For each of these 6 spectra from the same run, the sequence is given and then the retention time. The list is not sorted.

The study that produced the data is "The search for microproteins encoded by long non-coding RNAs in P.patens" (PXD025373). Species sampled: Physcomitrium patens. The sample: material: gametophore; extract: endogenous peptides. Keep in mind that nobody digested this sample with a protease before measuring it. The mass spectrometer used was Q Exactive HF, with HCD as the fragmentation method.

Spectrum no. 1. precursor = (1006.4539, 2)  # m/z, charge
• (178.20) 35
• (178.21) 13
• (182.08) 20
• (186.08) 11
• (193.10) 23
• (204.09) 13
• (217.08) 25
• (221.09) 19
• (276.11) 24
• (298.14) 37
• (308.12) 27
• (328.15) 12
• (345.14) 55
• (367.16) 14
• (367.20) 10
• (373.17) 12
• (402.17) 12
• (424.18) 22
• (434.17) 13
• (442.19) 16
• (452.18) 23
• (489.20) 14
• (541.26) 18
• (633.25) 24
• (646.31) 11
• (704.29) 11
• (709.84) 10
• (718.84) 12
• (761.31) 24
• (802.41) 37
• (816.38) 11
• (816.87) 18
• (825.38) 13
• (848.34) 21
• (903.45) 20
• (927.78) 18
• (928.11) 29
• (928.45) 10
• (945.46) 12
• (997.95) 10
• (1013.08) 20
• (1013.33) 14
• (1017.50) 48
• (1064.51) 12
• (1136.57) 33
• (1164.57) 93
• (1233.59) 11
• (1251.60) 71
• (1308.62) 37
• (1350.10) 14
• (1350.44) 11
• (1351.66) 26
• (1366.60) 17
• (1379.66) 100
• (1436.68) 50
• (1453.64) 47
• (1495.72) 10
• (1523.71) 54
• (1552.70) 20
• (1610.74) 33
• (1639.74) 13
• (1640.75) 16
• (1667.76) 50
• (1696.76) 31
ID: DTVGSVSRTNFSGAGSSGYY - 0.99
Identified fragments:
• (178.20) 35 <unknown>
• (178.21) 13 <unknown>
• (182.08) 20 <y1>
• (186.08) 11 <unknown>
• (193.10) 23 <internal GY-CO>
• (204.09) 13 <unknown>
• (217.08) 25 <b2>
• (221.09) 19 <internal GY>
• (276.11) 24 <unknown>
• (298.14) 37 <b3-H2O>
• (308.12) 27 <internal SGY>
• (328.15) 12 <unknown>
• (345.14) 55 <y2>
• (367.16) 14 <unknown>
• (367.20) 10 <unknown>
• (373.17) 12 <b4>
• (402.17) 12 <y3>
• (424.18) 22 <unknown>
• (434.17) 13 <unknown>
• (442.19) 16 <b5-H2O>
• (452.18) 23 <unknown>
• (489.20) 14 <y4>
• (541.26) 18 <b6-H2O>
• (633.25) 24 <y6>
• (646.31) 11 <b7>
• (704.29) 11 <y7>
• (709.84) 10 <b15-H2O 2+>
• (718.84) 12 <b15 2+>
• (761.31) 24 <y8>
• (802.41) 37 <b8>
• (816.38) 11 <unknown>
• (816.87) 18 <unknown>
• (825.38) 13 <b18-H2O 2+>
• (848.34) 21 <y9>
• (903.45) 20 <b9>
• (927.78) 18 <unknown>
• (928.11) 29 <unknown>
• (928.45) 10 <unknown>
• (945.46) 12 <unknown>
• (997.95) 10 <unknown>
• (1013.08) 20 <unknown>
• (1013.33) 14 <unknown>
• (1017.50) 48 <b10>
• (1064.51) 12 <unknown>
• (1136.57) 33 <a11>
• (1164.57) 93 <b11>
• (1233.59) 11 <b12-H2O>
• (1251.60) 71 <b12>
• (1308.62) 37 <b13>
• (1350.10) 14 <unknown>
• (1350.44) 11 <unknown>
• (1351.66) 26 <a14>
• (1366.60) 17 <y13>
• (1379.66) 100 <b14>
• (1436.68) 50 <b15>
• (1453.64) 47 <y14>
• (1495.72) 10 <a16>
• (1523.71) 54 <b16>
• (1552.70) 20 <y15>
• (1610.74) 33 <b17>
• (1639.74) 13 <y16>
• (1640.75) 16 <y16 M+1>
• (1667.76) 50 <b18>
• (1696.76) 31 <y17>
Eluted at 43.1 min

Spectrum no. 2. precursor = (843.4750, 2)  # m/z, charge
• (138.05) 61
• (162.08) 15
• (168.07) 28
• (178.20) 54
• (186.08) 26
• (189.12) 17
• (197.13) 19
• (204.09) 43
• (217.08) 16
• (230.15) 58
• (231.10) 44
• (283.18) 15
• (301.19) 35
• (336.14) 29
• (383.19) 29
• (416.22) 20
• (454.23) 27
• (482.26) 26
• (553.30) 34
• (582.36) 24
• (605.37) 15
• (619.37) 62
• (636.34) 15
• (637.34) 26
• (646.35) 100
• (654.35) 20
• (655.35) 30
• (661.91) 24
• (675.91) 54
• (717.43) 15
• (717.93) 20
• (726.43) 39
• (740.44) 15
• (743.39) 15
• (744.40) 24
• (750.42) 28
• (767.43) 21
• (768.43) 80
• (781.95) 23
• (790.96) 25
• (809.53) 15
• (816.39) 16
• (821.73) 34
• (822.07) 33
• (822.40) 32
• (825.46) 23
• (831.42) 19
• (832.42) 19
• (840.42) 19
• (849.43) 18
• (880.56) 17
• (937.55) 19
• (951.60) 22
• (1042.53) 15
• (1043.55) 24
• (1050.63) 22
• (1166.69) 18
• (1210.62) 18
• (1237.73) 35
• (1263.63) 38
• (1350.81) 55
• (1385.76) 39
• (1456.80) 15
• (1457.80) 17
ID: TKAPALKVAASQAITES - 0.99
Identified fragments:
• (138.05) 61 <unknown>
• (162.08) 15 <unknown>
• (168.07) 28 <unknown>
• (178.20) 54 <unknown>
• (186.08) 26 <unknown>
• (189.12) 17 <unknown>
• (197.13) 19 <unknown>
• (204.09) 43 <unknown>
• (217.08) 16 <y2-H2O>
• (230.15) 58 <b2>
• (231.10) 44 <unknown>
• (283.18) 15 <b3-H2O>
• (301.19) 35 <b3>
• (336.14) 29 <y3>
• (383.19) 29 <unknown>
• (416.22) 20 <unknown>
• (454.23) 27 <unknown>
• (482.26) 26 <unknown>
• (553.30) 34 <unknown>
• (582.36) 24 <b6>
• (605.37) 15 <unknown>
• (619.37) 62 <b13 2+>
• (636.34) 15 <unknown>
• (637.34) 26 <unknown>
• (646.35) 100 <unknown>
• (654.35) 20 <unknown>
• (655.35) 30 <unknown>
• (661.91) 24 <unknown>
• (675.91) 54 <b14 2+>
• (717.43) 15 <b15-H2O 2+>
• (717.93) 20 <b15-H2O 2+ M+1>
• (726.43) 39 <b15 2+>
• (740.44) 15 <unknown>
• (743.39) 15 <unknown>
• (744.40) 24 <unknown>
• (750.42) 28 <unknown>
• (767.43) 21 <unknown>
• (768.43) 80 <unknown>
• (781.95) 23 <b16-H2O 2+>
• (790.96) 25 <b16 2+>
• (809.53) 15 <b8>
• (816.39) 16 <unknown>
• (821.73) 34 <unknown>
• (822.07) 33 <unknown>
• (822.40) 32 <unknown>
• (825.46) 23 <unknown>
• (831.42) 19 <unknown>
• (832.42) 19 <unknown>
• (840.42) 19 <unknown>
• (849.43) 18 <unknown>
• (880.56) 17 <b9>
• (937.55) 19 <unknown>
• (951.60) 22 <b10>
• (1042.53) 15 <unknown>
• (1043.55) 24 <unknown>
• (1050.63) 22 <unknown>
• (1166.69) 18 <b12>
• (1210.62) 18 <unknown>
• (1237.73) 35 <b13>
• (1263.63) 38 <unknown>
• (1350.81) 55 <b14>
• (1385.76) 39 <y14>
• (1456.80) 15 <y15>
• (1457.80) 17 <y15 M+1>
Eluted at 31.8 min

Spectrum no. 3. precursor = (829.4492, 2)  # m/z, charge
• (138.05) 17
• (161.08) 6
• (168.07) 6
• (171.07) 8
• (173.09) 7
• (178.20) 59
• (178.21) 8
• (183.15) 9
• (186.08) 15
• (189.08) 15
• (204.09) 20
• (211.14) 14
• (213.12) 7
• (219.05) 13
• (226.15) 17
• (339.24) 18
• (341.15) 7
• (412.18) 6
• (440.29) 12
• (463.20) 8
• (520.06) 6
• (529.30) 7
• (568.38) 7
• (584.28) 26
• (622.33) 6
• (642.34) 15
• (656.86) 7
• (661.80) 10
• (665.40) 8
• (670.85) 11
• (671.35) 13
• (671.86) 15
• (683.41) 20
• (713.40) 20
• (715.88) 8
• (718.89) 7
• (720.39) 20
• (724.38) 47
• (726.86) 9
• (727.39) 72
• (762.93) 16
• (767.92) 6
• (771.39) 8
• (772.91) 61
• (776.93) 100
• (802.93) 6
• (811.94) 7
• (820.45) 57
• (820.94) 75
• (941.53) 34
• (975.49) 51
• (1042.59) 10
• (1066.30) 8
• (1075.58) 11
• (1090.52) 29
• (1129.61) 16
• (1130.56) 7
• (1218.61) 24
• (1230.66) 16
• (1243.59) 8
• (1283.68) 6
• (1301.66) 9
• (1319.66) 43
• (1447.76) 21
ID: LPKTKDWREEGIVS - 0.99
Identified fragments:
• (138.05) 17 <unknown>
• (161.08) 6 <unknown>
• (168.07) 6 <unknown>
• (171.07) 8 <unknown>
• (173.09) 7 <unknown>
• (178.20) 59 <unknown>
• (178.21) 8 <unknown>
• (183.15) 9 <a2>
• (186.08) 15 <unknown>
• (189.08) 15 <unknown>
• (204.09) 20 <unknown>
• (211.14) 14 <b2>
• (213.12) 7 <unknown>
• (219.05) 13 <unknown>
• (226.15) 17 <internal PK>
• (339.24) 18 <b3>
• (341.15) 7 <unknown>
• (412.18) 6 <unknown>
• (440.29) 12 <b4>
• (463.20) 8 <unknown>
• (520.06) 6 <unknown>
• (529.30) 7 <unknown>
• (568.38) 7 <b5>
• (584.28) 26 <unknown>
• (622.33) 6 <unknown>
• (642.34) 15 <b10 2+>
• (656.86) 7 <unknown>
• (661.80) 10 <unknown>
• (665.40) 8 <b6-H2O>
• (670.85) 11 <b11 2+>
• (671.35) 13 <b11 2+ M+1>
• (671.86) 15 <b11 2+ M+2>
• (683.41) 20 <b6>
• (713.40) 20 <unknown>
• (715.88) 8 <unknown>
• (718.89) 7 <unknown>
• (720.39) 20 <unknown>
• (724.38) 47 <y12 2+>
• (726.86) 9 <unknown>
• (727.39) 72 <b12 2+>
• (762.93) 16 <unknown>
• (767.92) 6 <b13-H2O 2+>
• (771.39) 8 <unknown>
• (772.91) 61 <y13 2+>
• (776.93) 100 <b13 2+>
• (802.93) 6 <unknown>
• (811.94) 7 <unknown>
• (820.45) 57 <p-H2O 2+>
• (820.94) 75 <p-NH3 2+>
• (941.53) 34 <unknown>
• (975.49) 51 <y8>
• (1042.59) 10 <unknown>
• (1066.30) 8 <unknown>
• (1075.58) 11 <unknown>
• (1090.52) 29 <y9>
• (1129.61) 16 <unknown>
• (1130.56) 7 <unknown>
• (1218.61) 24 <y10>
• (1230.66) 16 <unknown>
• (1243.59) 8 <unknown>
• (1283.68) 6 <b10>
• (1301.66) 9 <y11-H2O>
• (1319.66) 43 <y11>
• (1447.76) 21 <y12>
Eluted at 30.2 min

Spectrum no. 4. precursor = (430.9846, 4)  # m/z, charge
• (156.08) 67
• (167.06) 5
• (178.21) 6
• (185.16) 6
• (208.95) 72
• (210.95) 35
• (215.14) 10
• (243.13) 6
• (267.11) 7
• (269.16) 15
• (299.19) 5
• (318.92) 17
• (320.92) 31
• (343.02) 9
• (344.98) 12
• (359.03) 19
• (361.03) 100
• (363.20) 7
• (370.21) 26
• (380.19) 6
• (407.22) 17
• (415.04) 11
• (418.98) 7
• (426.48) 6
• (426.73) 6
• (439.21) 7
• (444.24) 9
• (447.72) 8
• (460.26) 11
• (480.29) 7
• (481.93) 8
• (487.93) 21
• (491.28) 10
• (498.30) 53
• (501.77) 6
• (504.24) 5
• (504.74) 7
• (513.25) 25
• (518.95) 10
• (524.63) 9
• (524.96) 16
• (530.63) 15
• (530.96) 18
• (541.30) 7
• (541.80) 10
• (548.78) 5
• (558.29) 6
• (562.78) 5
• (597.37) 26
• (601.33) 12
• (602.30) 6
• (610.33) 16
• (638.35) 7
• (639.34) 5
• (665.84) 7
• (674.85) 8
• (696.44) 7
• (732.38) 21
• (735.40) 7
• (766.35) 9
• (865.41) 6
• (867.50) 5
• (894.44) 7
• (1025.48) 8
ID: MKIEHTNGNVVKTLH - 0.99
Identified fragments:
• (156.08) 67 <y1>
• (167.06) 5 <unknown>
• (178.21) 6 <unknown>
• (185.16) 6 <unknown>
• (208.95) 72 <unknown>
• (210.95) 35 <unknown>
• (215.14) 10 <internal TL>
• (243.13) 6 <internal IE>
• (267.11) 7 <internal EH>
• (269.16) 15 <y2>
• (299.19) 5 <y5 2+>
• (318.92) 17 <unknown>
• (320.92) 31 <unknown>
• (343.02) 9 <unknown>
• (344.98) 12 <unknown>
• (359.03) 19 <unknown>
• (361.03) 100 <unknown>
• (363.20) 7 <unknown>
• (370.21) 26 <y3>
• (380.19) 6 <internal IEH>
• (407.22) 17 <y11 3+>
• (415.04) 11 <unknown>
• (418.98) 7 <unknown>
• (426.48) 6 <p-H2O 4+>
• (426.73) 6 <p-NH3 4+>
• (439.21) 7 <unknown>
• (444.24) 9 <unknown>
• (447.72) 8 <unknown>
• (460.26) 11 <unknown>
• (480.29) 7 <y4-H2O>
• (481.93) 8 <unknown>
• (487.93) 21 <y13 3+>
• (491.28) 10 <y9 2+>
• (498.30) 53 <y4>
• (501.77) 6 <unknown>
• (504.24) 5 <b9-H2O 2+>
• (504.74) 7 <b9-H2O 2+ M+1>
• (513.25) 25 <b9 2+>
• (518.95) 10 <unknown>
• (524.63) 9 <unknown>
• (524.96) 16 <unknown>
• (530.63) 15 <y14 3+>
• (530.96) 18 <y14 3+ M+1>
• (541.30) 7 <unknown>
• (541.80) 10 <y10 2+>
• (548.78) 5 <unknown>
• (558.29) 6 <unknown>
• (562.78) 5 <b10 2+>
• (597.37) 26 <y5>
• (601.33) 12 <y11-H2O 2+>
• (602.30) 6 <unknown>
• (610.33) 16 <y11 2+>
• (638.35) 7 <unknown>
• (639.34) 5 <unknown>
• (665.84) 7 <y12-H2O 2+>
• (674.85) 8 <y12 2+>
• (696.44) 7 <y6>
• (732.38) 21 <unknown>
• (735.40) 7 <unknown>
• (766.35) 9 <unknown>
• (865.41) 6 <unknown>
• (867.50) 5 <y8>
• (894.44) 7 <unknown>
• (1025.48) 8 <b9>
Eluted at 16.6 min

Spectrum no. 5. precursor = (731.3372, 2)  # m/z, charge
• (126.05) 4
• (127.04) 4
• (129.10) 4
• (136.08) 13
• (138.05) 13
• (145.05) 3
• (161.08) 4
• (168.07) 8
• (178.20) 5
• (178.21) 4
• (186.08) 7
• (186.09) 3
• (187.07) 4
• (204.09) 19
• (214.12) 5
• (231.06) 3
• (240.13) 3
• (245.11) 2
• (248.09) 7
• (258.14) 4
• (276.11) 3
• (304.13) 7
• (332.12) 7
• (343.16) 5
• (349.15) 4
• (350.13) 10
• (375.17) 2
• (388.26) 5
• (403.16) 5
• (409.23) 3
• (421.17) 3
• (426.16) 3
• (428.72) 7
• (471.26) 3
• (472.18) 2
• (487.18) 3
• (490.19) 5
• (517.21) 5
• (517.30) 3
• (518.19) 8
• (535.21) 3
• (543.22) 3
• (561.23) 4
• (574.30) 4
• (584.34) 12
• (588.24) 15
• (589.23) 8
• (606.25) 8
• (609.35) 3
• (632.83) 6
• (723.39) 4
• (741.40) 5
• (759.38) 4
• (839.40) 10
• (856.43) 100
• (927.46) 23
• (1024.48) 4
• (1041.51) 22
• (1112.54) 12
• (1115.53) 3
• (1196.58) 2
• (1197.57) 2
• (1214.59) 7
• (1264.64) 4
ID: EGYANAPGQRAVND - 0.99
Identified fragments:
• (126.05) 4 <unknown>
• (127.04) 4 <unknown>
• (129.10) 4 <unknown>
• (136.08) 13 <imm. Y>
• (138.05) 13 <unknown>
• (145.05) 3 <unknown>
• (161.08) 4 <unknown>
• (168.07) 8 <unknown>
• (178.20) 5 <unknown>
• (178.21) 4 <unknown>
• (186.08) 7 <unknown>
• (186.09) 3 <internal AN>
• (187.07) 4 <b2>
• (204.09) 19 <unknown>
• (214.12) 5 <internal VN>
• (231.06) 3 <y2-NH3>
• (240.13) 3 <unknown>
• (245.11) 2 <unknown>
• (248.09) 7 <y2>
• (258.14) 4 <unknown>
• (276.11) 3 <unknown>
• (304.13) 7 <unknown>
• (332.12) 7 <b3-H2O>
• (343.16) 5 <unknown>
• (349.15) 4 <internal YAN>
• (350.13) 10 <b3>
• (375.17) 2 <unknown>
• (388.26) 5 <unknown>
• (403.16) 5 <b4-H2O>
• (409.23) 3 <unknown>
• (421.17) 3 <b4>
• (426.16) 3 <unknown>
• (428.72) 7 <y8 2+>
• (471.26) 3 <unknown>
• (472.18) 2 <unknown>
• (487.18) 3 <unknown>
• (490.19) 5 <unknown>
• (517.21) 5 <b5-H2O>
• (517.30) 3 <unknown>
• (518.19) 8 <b5-NH3>
• (535.21) 3 <b5>
• (543.22) 3 <unknown>
• (561.23) 4 <unknown>
• (574.30) 4 <y5>
• (584.34) 12 <unknown>
• (588.24) 15 <b6-H2O>
• (589.23) 8 <b6-NH3>
• (606.25) 8 <b6>
• (609.35) 3 <internal PGQRAV>
• (632.83) 6 <unknown>
• (723.39) 4 <unknown>
• (741.40) 5 <unknown>
• (759.38) 4 <y7>
• (839.40) 10 <y8-NH3>
• (856.43) 100 <y8>
• (927.46) 23 <y9>
• (1024.48) 4 <y10-NH3>
• (1041.51) 22 <y10>
• (1112.54) 12 <y11>
• (1115.53) 3 <b11>
• (1196.58) 2 <b12-H2O>
• (1197.57) 2 <b12-NH3>
• (1214.59) 7 <b12>
• (1264.64) 4 <unknown>
Eluted at 16.0 min

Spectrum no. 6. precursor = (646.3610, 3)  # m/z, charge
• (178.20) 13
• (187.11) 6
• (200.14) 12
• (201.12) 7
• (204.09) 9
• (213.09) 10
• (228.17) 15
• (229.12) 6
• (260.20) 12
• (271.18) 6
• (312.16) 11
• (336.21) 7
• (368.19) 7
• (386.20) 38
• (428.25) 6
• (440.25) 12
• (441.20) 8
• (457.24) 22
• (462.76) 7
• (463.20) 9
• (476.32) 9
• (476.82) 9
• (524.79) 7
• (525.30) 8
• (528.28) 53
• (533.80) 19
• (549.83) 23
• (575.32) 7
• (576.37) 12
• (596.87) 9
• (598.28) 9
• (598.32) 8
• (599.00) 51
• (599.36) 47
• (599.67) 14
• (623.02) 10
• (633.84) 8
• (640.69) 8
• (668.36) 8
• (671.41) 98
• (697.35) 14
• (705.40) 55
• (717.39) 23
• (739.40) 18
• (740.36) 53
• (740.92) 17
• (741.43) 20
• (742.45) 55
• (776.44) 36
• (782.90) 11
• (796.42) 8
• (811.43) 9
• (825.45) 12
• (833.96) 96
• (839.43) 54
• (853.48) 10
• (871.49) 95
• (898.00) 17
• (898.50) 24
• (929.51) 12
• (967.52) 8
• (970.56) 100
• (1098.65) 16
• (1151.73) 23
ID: AAKDAAPDVKVEAPGSGLLK - 0.99
Identified fragments:
• (178.20) 13 <unknown>
• (187.11) 6 <unknown>
• (200.14) 12 <internal AK>
• (201.12) 7 <internal VE-CO>
• (204.09) 9 <unknown>
• (213.09) 10 <internal PD>
• (228.17) 15 <internal VK>
• (229.12) 6 <internal VE>
• (260.20) 12 <y2>
• (271.18) 6 <b3>
• (312.16) 11 <internal PDV>
• (336.21) 7 <y7 2+>
• (368.19) 7 <b4-H2O>
• (386.20) 38 <b4>
• (428.25) 6 <internal KVEA>
• (440.25) 12 <internal PDVK>
• (441.20) 8 <unknown>
• (457.24) 22 <b5>
• (462.76) 7 <unknown>
• (463.20) 9 <unknown>
• (476.32) 9 <unknown>
• (476.82) 9 <unknown>
• (524.79) 7 <b11-H2O 2+>
• (525.30) 8 <internal PGSGLL>
• (528.28) 53 <b6>
• (533.80) 19 <b11 2+>
• (549.83) 23 <y11 2+>
• (575.32) 7 <unknown>
• (576.37) 12 <unknown>
• (596.87) 9 <unknown>
• (598.28) 9 <unknown>
• (598.32) 8 <b12 2+>
• (599.00) 51 <y18 3+>
• (599.36) 47 <y12 2+>
• (599.67) 14 <unknown>
• (623.02) 10 <unknown>
• (633.84) 8 <b13 2+>
• (640.69) 8 <p-NH3 3+>
• (668.36) 8 <internal PDVKVE>
• (671.41) 98 <y7>
• (697.35) 14 <unknown>
• (705.40) 55 <y14 2+>
• (717.39) 23 <unknown>
• (739.40) 18 <unknown>
• (740.36) 53 <b8>
• (740.92) 17 <y15 2+>
• (741.43) 20 <y15 2+ M+1>
• (742.45) 55 <y8>
• (776.44) 36 <y16 2+>
• (782.90) 11 <b17 2+>
• (796.42) 8 <unknown>
• (811.43) 9 <a9>
• (825.45) 12 <y17-NH3 2+>
• (833.96) 96 <y17 2+>
• (839.43) 54 <b9>
• (853.48) 10 <y9-H2O>
• (871.49) 95 <y9>
• (898.00) 17 <y18 2+>
• (898.50) 24 <y18 2+ M+1>
• (929.51) 12 <unknown>
• (967.52) 8 <b10>
• (970.56) 100 <y10>
• (1098.65) 16 <y11>
• (1151.73) 23 <unknown>
Eluted at 37.0 min